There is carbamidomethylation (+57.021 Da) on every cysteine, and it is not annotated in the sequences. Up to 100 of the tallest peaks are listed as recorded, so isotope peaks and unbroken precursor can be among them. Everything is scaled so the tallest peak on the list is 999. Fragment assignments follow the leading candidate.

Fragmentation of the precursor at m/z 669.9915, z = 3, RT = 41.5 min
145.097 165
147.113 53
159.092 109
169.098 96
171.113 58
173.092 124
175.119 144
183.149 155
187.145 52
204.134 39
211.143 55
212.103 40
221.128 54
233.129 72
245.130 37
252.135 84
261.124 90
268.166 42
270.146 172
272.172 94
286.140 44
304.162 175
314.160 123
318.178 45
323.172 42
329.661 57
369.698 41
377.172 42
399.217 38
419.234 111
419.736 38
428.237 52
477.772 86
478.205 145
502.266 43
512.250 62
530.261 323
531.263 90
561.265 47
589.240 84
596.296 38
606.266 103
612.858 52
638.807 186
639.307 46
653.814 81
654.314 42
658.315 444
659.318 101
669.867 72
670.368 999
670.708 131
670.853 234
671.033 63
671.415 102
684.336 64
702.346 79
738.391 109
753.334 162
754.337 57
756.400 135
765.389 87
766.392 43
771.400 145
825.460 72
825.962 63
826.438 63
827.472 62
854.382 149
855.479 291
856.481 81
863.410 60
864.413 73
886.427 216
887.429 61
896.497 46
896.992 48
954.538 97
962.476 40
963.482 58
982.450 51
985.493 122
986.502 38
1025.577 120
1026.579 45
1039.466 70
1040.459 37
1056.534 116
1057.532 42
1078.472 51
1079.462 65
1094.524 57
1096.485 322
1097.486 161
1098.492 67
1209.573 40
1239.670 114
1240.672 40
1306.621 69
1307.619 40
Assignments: 147.113 (y_1 +K), 204.134 (y_2 +G), 318.178 (y_3 +N), 478.205 (y_4 +C), 606.266 (y_5 +Q), 753.334 (y_6 +F), 377.172 (y_6 2+), 854.382 (y_7 +T), 982.450 (y_9 +GA), 1039.466 (y_10 +G), 1096.485 (y_11 +G), 1209.573 (y_12 +I), 1306.621 (y_13 +P), 653.814 (y_13 2+), 173.092 (b_2 +TA), 270.146 (b_3 +P), 702.346 (b_7), 589.240 (y_5-NH3), 1078.472 (y_11-H2O), 1079.462 (y_11-NH3), 252.135 (b_3-H2O), 323.172 (b_4-H2O), 684.336 (b_7-H2O), 145.097 (a_2), 268.166 (int PIG), 530.261 (int PATPY), 531.263 (int PATPY isotope), 654.314 (y_13 2+ isotope), 754.337 (y_6 isotope), 1097.486 (y_11 isotope), 1098.492 (y_11 2nd isotope), 1307.619 (y_13 isotope)
Call: TAPATPYPIGGGATFQCNGK
Estimated confidence: near certain, 99%
Other possibilities: none in contention
Chemical formula: C88H134N24O28S
Theoretical neutral mass: 2006.9520 Da
Explained intensity: 31%
Taxon: Frankia alni

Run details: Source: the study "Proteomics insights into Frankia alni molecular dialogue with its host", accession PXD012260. The material is from Frankia alni ACN14a. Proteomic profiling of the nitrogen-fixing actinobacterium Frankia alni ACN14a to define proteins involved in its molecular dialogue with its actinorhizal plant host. The sample: strain: ACN14a. Cleavage enzyme: trypsin. What were the spectra measured on? Q Exactive.